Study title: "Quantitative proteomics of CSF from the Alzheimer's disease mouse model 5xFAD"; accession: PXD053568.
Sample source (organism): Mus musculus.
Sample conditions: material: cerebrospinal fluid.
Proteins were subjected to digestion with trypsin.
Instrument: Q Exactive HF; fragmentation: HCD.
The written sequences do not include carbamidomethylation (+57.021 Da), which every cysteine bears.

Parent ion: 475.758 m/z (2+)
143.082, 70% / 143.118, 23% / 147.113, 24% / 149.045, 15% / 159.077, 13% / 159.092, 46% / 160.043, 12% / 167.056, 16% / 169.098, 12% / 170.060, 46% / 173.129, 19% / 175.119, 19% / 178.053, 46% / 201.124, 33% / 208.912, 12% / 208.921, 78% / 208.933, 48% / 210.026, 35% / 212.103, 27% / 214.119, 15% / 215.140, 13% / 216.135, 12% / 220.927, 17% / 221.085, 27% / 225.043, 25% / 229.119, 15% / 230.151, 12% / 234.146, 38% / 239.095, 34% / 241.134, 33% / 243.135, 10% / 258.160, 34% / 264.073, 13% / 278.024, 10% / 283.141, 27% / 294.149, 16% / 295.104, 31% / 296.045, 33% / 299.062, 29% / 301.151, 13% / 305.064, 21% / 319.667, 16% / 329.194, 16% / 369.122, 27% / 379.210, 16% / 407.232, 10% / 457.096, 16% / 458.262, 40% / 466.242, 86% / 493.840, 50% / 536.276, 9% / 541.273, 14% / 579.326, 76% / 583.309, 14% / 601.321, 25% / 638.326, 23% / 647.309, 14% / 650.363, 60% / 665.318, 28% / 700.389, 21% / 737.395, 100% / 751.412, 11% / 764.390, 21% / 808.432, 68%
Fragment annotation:
  175.119 y1
  379.210 y3
  466.242 y4
  579.326 y5
  650.363 y6
  737.395 y7
  808.432 y8
  143.082 b2
  214.119 b3
  301.151 b4
  283.141 b4-H2O
Peptide: AAASAISFGR (confidence 0.99)
Monoisotopic mass: 949.4981 Da
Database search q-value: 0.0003
Species: Mus musculus
Order not shown by the fragments: F8-G9